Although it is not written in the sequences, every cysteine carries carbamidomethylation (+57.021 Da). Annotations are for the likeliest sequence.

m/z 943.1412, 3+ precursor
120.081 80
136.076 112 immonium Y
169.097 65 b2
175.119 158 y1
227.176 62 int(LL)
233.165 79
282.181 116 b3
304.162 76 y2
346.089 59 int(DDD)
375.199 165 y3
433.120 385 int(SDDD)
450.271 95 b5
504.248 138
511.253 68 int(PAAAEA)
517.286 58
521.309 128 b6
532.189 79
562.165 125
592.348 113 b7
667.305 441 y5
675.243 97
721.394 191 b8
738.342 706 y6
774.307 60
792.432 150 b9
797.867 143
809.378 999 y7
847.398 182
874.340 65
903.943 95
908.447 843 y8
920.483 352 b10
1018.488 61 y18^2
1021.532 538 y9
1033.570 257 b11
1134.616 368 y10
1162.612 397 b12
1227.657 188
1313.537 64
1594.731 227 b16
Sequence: APLPAAAEAQLESDDDVLLVAAYEAER (almost certain, 98%)
PTMs: none
Formula: C123H195N31O45
Explained intensity: 83%
Cleavages seen: 20 of 26

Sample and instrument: Taxonomy: Homo sapiens. Peptides were generated by digestion with trypsin. Which fragmentation method? HCD.